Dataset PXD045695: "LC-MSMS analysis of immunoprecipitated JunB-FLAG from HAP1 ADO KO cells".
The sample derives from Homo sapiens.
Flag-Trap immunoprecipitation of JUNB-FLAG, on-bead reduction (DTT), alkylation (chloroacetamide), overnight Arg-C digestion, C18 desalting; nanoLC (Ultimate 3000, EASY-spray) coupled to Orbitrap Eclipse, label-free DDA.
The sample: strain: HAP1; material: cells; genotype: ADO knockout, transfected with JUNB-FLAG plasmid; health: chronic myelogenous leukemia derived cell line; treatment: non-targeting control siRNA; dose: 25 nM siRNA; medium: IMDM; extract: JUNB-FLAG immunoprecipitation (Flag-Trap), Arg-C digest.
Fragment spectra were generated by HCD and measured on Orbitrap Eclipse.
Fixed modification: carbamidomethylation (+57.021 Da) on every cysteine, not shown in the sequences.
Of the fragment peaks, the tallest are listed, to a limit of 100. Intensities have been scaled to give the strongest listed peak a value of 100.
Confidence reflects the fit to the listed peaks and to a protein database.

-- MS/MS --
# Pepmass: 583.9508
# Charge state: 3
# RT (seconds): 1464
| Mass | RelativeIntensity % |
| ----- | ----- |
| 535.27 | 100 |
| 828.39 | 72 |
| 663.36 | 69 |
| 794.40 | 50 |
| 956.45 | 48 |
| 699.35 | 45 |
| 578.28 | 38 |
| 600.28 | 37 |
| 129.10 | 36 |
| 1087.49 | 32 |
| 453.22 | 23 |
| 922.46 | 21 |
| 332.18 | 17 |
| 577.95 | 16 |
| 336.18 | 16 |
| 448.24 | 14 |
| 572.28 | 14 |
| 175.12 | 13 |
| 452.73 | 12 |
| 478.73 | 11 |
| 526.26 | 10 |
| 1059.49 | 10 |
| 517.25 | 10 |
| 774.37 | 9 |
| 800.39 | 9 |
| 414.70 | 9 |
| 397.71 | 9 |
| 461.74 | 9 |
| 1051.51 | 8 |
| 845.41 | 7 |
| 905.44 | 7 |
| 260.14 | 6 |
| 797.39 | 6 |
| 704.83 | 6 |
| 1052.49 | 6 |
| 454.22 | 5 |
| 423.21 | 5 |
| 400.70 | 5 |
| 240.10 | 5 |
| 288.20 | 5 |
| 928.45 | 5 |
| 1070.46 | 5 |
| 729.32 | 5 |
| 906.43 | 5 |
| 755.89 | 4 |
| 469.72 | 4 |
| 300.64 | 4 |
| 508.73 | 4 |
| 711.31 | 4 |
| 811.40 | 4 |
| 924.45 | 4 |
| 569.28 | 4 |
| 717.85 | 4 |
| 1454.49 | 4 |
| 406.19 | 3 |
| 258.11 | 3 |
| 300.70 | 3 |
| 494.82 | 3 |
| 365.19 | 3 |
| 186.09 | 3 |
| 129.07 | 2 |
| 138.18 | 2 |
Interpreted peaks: 175.12 = y1+ +R | 288.20 = y2+ +L | 448.24 = y3+ +C | 535.27 = y4+ +S | 663.36 = y5+ +K | 332.18 = y5++ | 794.40 = y6+ +M | 397.71 = y6++ | 922.46 = y7+ +Q | 461.74 = y7++ | 1051.51 = y8+ +E | 526.26 = y8++ | 704.83 = y11++ +EEV | 186.09 = b2+ +GQ | 600.28 = b5+ +REE | 300.64 = b5++ | 699.35 = b6+ +V | 828.39 = b7+ +E | 414.70 = b7++ | 956.45 = b8+ +Q | 478.73 = b8++ | 1087.49 = b9+ +M | 517.25 = y4-H2O+ | 905.44 = y7-NH3+ | 452.73 = y7-H2O++ | 774.37 = y12-NH3++ | 453.22 = b4-H2O+ | 469.72 = b8-H2O++ | 1070.46 = b9-NH3+ | 572.28 = a5+ | 928.45 = a8+ | 1059.49 = a9+ | 577.95 = prec-H2O+++ | 578.28 = prec-NH3+++ | 240.10 = int(EQ-H2O) | 258.11 = int(EQ) | 260.14 = int(MK)
ID: GQREEVEQMKSCLR
Chance of being right: 0.99
PTMs: only the fixed ones
Formula: C69H120N24O25S2
Matched intensity: 83%
From protein: Hsp70-binding protein 1 (HSPBP1, Q9NZL4)
Neutral mass: 1748.831 Da
Order taken from the database: G1-Q2